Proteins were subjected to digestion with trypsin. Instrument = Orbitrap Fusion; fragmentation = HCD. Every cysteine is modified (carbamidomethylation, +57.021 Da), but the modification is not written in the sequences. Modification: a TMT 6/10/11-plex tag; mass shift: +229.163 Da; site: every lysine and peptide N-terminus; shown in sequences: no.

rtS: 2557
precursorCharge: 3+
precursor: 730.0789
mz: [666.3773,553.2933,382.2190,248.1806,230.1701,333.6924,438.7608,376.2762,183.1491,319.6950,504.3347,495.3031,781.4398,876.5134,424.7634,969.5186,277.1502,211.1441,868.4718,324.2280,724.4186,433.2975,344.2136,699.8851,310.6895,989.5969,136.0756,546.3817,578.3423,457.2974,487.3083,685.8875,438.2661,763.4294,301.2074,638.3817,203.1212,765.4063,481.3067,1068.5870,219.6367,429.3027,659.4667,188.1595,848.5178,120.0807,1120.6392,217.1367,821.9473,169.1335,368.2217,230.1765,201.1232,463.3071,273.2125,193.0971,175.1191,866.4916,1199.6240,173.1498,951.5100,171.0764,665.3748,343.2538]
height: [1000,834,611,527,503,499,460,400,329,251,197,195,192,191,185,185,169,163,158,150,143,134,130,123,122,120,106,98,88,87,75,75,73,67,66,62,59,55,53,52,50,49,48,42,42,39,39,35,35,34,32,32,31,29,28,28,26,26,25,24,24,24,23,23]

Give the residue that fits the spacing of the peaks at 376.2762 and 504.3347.
The gap comes to 128.0585. The residue that fits is glutamine (Q), residue mass 128.0586.

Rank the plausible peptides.
AHDIPILMVTSGGYQK
Est. probability: 99%
Other candidates: none in contention

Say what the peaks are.
666.3773 is b4; 553.2933 is b3; 382.2190 is b5²⁺; 230.1701 is tag ion; 333.6924 is b4²⁺; 438.7608 is b6²⁺; 376.2762 is y1; 183.1491 is internal IP-CO; 504.3347 is y2; 495.3031 is b7²⁺; 781.4398 is y5; 876.5134 is b6; 969.5186 is y7; 277.1502 is b3²⁺; 211.1441 is internal IP; 868.4718 is y6; 324.2280 is internal IPI; 724.4186 is y4; 989.5969 is b7; 136.0756 is immonium Y; 487.3083 is y2-NH3; 438.2661 is b2; 763.4294 is b5; 301.2074 is b1; 638.3817 is a4; 1068.5870 is y8; 219.6367 is b2²⁺; 848.5178 is a6; 1120.6392 is b8; 201.1232 is internal VT; 273.2125 is a1; 1199.6240 is y9; 951.5100 is y7-H2O

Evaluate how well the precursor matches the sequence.
Calculated m/z: 730.0782; error: +1.0 ppm.

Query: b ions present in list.
b1, b2, b3, b4, b5, b6, b7 and b8.

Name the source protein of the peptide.
Histone deacetylase 11 (Hdac11, A0ABK0KYX2), residues 380 to 395.